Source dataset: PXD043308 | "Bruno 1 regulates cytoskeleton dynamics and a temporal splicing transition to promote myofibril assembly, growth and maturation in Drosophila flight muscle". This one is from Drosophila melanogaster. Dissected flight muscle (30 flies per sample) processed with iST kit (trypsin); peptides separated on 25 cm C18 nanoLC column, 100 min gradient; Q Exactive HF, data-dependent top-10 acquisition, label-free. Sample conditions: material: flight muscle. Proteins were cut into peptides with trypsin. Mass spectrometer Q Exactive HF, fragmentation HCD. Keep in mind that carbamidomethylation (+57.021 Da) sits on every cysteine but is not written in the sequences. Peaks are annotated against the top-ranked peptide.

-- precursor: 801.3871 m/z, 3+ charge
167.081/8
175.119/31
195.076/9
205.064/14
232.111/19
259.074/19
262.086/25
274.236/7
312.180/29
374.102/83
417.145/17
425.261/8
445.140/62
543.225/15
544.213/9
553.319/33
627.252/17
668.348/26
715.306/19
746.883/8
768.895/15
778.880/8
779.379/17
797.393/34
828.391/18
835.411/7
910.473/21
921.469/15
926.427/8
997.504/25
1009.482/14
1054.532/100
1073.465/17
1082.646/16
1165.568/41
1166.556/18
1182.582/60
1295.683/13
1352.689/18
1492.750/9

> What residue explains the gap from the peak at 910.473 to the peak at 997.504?
A gap of 87.031 fits serine (S), residue mass 87.032.

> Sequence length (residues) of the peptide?
Residues: 22.

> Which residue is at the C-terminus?
Residue: arginine (R).

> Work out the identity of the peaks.
175.119: y1, 205.064: GM(ox) internal, 259.074: b2-NH3, 262.086: GM(ox)G internal, 312.180: y2, 374.102: b3-NH3, 425.261: y3, 445.140: b4-NH3, 543.225: b5-H2O, 544.213: b5-NH3, 553.319: y4, 668.348: y5, 715.306: b7-H2O, 746.883: y14-CH4SO++, 778.880: y14++, 779.379: y6-H2O, 797.393: y6, 828.391: b8-H2O, 835.411: y15++, 910.473: y7, 921.469: y17++, 997.504: y8, 1054.532: y9, 1165.568: y10-NH3, 1182.582: y10, 1295.683: y11, 1352.689: y12, 1492.750: y14-CH4SO

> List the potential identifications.
QM(ox)DAVTAIGM(ox)GLQGSLEDQLHR
Reliability: 0.99

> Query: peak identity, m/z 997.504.
You are looking at y8 at m/z 997.504, which corresponds to the last 8 residues (SLEDQLHR), charge 1+.

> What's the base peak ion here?
Assignment for m/z 1054.532: y9, i.e. the last 9 residues (GSLEDQLHR), charge 1+.

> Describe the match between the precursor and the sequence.
Computed m/z 801.3861, giving +1.2 ppm error.